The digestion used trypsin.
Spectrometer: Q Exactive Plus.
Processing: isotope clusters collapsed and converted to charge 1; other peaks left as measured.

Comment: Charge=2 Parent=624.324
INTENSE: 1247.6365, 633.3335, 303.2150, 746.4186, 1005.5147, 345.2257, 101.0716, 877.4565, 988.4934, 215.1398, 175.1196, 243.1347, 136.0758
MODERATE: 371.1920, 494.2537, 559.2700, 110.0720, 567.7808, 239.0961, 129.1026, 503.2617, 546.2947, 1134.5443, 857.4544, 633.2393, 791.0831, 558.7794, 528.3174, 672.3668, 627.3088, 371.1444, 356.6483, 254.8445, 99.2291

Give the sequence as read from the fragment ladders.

The precursor at m/z 624.324 with charge 2+ has a neutral mass of 1246.633 Da.

For the y series, read from the C-terminus and start from water plus a proton (19.018):
y1 175.1196: +156.1018 = R
y2 303.2150: +128.0954 = K
y4 546.2947: +243.0797 = a mass that would fit D + Q, or E + N
y5 633.3335: +87.0388 = S
y6 746.4186: +113.0851 = L/I
y7 877.4565: +131.0379 = M
y8 1005.5147: +128.0582 = Q
y9 1134.5443: +129.0296 = E
Whole peptide (MH+) minus the last y ion: 113.10 = L/I

The b-ion series, read from the N-terminus, with a start of 1.007 (one proton):
b2 243.1347: +242.1274 = a mass that would fit E + L/I, or K + N
b3 371.1920: +128.0573 = Q

The steps fix LEQMLS[243.0797 Da]KR, where a mass stands for residues that they leave open. L = Leu or Ile.

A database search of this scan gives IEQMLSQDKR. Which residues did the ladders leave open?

Gap 243.0797 -> QD (243.086)
The whole peptide comes to 1246.634 Da, against 1246.633 measured.

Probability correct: 0.99
What each peak is: 1247.6365 [parent], 633.3335 [y5], 303.2150 [y2], 746.4186 [y6], 1005.5147 [y8], 101.0716 [Q immonium], 877.4565 [y7], 988.4934 [y8-NH3], 215.1398 [a2], 175.1196 [y1], 243.1347 [b2], 371.1920 [b3], 494.2537 [y8-H2O++], 559.2700 [y9-NH3++], 567.7808 [y9++], 503.2617 [y8++], 546.2947 [y4], 1134.5443 [y9], 558.7794 [y9-H2O++]